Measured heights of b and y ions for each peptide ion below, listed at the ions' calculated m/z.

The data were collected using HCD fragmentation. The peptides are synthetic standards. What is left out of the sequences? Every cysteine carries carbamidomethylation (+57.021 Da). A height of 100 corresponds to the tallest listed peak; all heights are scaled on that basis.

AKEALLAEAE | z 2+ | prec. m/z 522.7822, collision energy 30
(148.060, 81) [y1] (200.139, 10) [b2] (219.098, 100) [y2] (329.182, 5) [b3]
(348.140, 9) [y3] (349.216, 5) [b7++] (400.219, 9) [b4] (413.737, 8) [b8++]
(419.177, 14) [y4] (449.256, 4) [b9++] (513.303, 25) [b5] (532.261, 8) [y5]
(626.387, 41) [b6] (645.345, 2) [y6] (697.424, 34) [b7] (826.467, 56) [b8]
(897.504, 22) [b9]

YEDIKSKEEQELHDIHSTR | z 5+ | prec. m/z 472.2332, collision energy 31
(175.119, 18) [y1] (250.632, 87) [y4++] (276.167, 11) [y2] (289.147, 9) [y7+++]
(293.113, 32) [b2] (307.174, 82) [y5++] (326.842, 7) [y8+++] (363.199, 100) [y3]
(364.688, 15) [y6++] (369.856, 1) [y9+++] (408.140, 29) [b3] (433.217, 72) [y7++]
(489.759, 28) [y8++] (497.248, 3) [b8++] (498.571, 2) [y12+++] (500.258, 74) [y4]
(541.269, 11) [y13+++] (543.930, 2) [b13+++] (554.281, 14) [y9++] (561.769, 1) [b9++]
(570.280, 45) [y14+++] (582.272, 7) [b14+++] (612.978, 58) [y15+++] (618.310, 7) [y10++]
(650.673, 7) [y16+++] (682.831, 9) [y11++] (689.015, 4) [y17+++] (728.369, 36) [y6]
(736.351, 2) [b6] (746.862, 3) [b12++] (747.353, 21) [y12++] (854.916, 13) [y14++]
(865.427, 10) [y7] (872.905, 2) [b14++] (978.512, 3) [y8]

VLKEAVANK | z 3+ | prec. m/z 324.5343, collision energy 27
(147.113, 35) [y1] (213.160, 8) [b2] (261.156, 48) [y2] (332.193, 78) [y3]
(380.222, 37) [y7++] (431.261, 21) [y4] (436.764, 17) [y8++] (470.297, 5) [b4]
(502.298, 33) [y5] (541.334, 18) [b5] (631.341, 100) [y6] (759.436, 17) [y7]

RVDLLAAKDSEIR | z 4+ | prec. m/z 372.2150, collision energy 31
(175.119, 10) [y1] (256.177, 3) [b2] (288.203, 20) [y2] (371.204, 100) [b3]
(374.203, 27) [y6++] (409.722, 19) [y7++] (417.246, 2) [y3] (445.241, 37) [y8++]
(484.288, 68) [b4] (501.783, 6) [y9++] (504.278, 19) [y4] (597.372, 5) [b5]
(619.305, 50) [y5] (747.400, 12) [y6] (818.437, 5) [y7]

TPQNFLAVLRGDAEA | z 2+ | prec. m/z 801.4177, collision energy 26
(441.209, 29) [b4] (588.278, 43) [b5] (618.284, 43) [y6] (656.854, 29) [b12++]
(692.373, 43) [b13++] (701.362, 29) [b6] (702.367, 29) [y13++] (731.368, 57) [y7]
(750.894, 100) [y14++] (756.894, 100) [b14++] (830.437, 57) [y8] (871.467, 14) [b8]
(901.474, 100) [y9] (1014.558, 86) [y10] (1161.626, 43) [y11] (1275.669, 57) [y12]
(1403.728, 14) [y13]